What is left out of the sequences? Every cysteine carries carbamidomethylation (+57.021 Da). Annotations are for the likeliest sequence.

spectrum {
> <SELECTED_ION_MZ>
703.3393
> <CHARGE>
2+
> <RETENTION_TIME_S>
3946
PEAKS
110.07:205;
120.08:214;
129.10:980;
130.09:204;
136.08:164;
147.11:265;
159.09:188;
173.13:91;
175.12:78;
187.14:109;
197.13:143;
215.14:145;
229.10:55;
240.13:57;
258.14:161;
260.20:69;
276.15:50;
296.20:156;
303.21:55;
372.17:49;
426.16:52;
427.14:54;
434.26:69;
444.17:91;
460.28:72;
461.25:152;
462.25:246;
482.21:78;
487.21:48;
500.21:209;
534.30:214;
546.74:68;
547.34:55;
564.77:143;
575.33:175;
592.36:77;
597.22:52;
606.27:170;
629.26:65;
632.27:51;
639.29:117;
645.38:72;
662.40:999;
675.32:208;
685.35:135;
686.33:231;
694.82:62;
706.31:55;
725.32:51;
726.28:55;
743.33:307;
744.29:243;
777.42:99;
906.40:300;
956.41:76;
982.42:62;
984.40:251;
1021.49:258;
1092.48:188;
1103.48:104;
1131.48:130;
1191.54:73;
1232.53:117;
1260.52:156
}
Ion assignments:
mz,ion
147.11,y1 +K
606.27,y5
743.33,y6 +H
372.17,y6^2
1092.48,y8 +WY
546.74,y8^2
1191.54,y9 +V
215.14,b2 +LT
129.10,y1-H2O
130.09,y1-NH3
258.14,y2-NH3
725.32,y6-H2O
197.13,b2-H2O
296.20,b3-H2O
187.14,a2
694.82,parent-NH3^2
487.21,WYH internal
110.07,immonium H
136.08,immonium Y
159.09,immonium W
Suggested sequence: LTVWYHSDEQK (prob. 99%)
Molecular formula: C64H92N16O20 | Intensity explained: 38% | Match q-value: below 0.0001 | Source protein: Extended synaptotagmin-1 (Esyt1, Q3U7R1) | Location: 965-975 | Taxon: Mus musculus
Further peaks fit a co-eluting peptide: YDGFRESEFEK, 2+, precursor 703.81. Ions: y2 276.15, b5 639.29, b8 984.40, b9 1131.48, b10 1260.52

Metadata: Biological source: Mus musculus. Protease used: trypsin. MS/MS on Orbitrap Exploris 480, fragmentation by HCD.